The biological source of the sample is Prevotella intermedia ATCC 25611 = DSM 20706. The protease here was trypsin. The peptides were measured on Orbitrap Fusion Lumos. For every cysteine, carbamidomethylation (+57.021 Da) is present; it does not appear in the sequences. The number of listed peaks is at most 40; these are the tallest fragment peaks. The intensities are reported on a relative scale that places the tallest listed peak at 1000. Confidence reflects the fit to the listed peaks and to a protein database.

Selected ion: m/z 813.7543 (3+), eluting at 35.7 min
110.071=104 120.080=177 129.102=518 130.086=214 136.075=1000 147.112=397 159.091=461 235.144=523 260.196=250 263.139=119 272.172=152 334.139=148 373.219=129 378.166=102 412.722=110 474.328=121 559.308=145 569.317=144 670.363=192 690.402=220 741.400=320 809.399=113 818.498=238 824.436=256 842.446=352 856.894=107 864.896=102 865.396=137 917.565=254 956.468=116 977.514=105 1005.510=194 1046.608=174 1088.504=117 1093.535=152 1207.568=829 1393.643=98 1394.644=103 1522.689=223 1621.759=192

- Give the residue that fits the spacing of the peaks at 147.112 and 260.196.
  Measured gap 113.084 versus residue mass 113.084: a match to leucine or isoleucine (L/I).

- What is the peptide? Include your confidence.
  1. RINGGATATYSDWEVKTDTIIK (99%)

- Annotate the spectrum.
  147.11 y1, 260.20 y2, 474.33 y4, 690.40 y6, 818.50 y7, 917.57 y8, 1046.61 y9, 569.32 b6, 670.36 b7, 741.40 b8, 842.45 b9, 1005.51 b10, 1207.57 b12, 1393.64 b13, 1522.69 b14, 1621.76 b15, 129.10 y1-H2O, 130.09 y1-NH3, 824.44 b9-H2O, 412.72 b9-H2O^2, 977.51 a10, 136.08 imm(Y), 159.09 imm(W), 1394.64 b13 iso1

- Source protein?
  Lipocalin-like domain-containing protein (CTM50_11430, A0A246ESX7), residues 83 to 104 (shared; other genes: 5).

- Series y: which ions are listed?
  y1, y2, y4, y6, y7, y8 and y9.

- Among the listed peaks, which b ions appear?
  b6, b7, b8, b9, b10, b12, b13, b14 and b15.